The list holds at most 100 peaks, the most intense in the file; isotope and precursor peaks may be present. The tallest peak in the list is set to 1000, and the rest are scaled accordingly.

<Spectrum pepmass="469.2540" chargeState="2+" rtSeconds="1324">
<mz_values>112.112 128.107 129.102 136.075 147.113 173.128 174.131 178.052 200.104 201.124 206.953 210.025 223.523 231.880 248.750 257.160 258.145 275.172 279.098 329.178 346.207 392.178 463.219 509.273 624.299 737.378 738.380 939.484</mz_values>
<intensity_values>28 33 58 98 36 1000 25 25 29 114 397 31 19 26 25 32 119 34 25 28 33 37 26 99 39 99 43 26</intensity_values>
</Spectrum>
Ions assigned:
y1 +K 147.113
y2 +Q 275.172
y3 +A 346.207
y4 +Y 509.273
y5 +D 624.299
y6 +L 737.378
b2 +TV 201.124
y1-H2O 129.102
y2-H2O 257.160
y2-NH3 258.145
y3-NH3 329.178
a2 173.128
internal AQ 200.104
internal DY 279.098
internal LDYA 463.219
imm(Y) 136.075
a2 iso1 174.131
y6 iso1 738.380
ID: TVLDYAQK
Est. probability: 99%
Chemical formula: C42H68N10O14
Monoisotopic mass: 936.4916 Da
Matched intensity: 75%
Bond coverage: 6 of 7
Protein match: Hydrogenase maturation factor HypA (hypA, Q8U357)

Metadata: The sample was prepared from Pyrococcus furiosus. His-tag pulldown on MagneHis beads from lysed cells, acetone precipitation, SDS-PAGE with 23 gel slices, in-gel trypsin digestion, C18 nanoLC, Q Exactive HF DDA Top30; Mascot-merged results per lane. Recorded for this sample: strain: HisOnly; material: His-tag affinity eluate from cell lysate; genotype: plasmid expressing 6xHis-tag only; treatment: pulldown bait: His-tag only (control); time: 12 hours growth; medium: half-strength SME with yeast extract, peptone, pyruvate; setting: 95 °C, anaerobic. The sample was digested using trypsin. MS used: Q Exactive HF.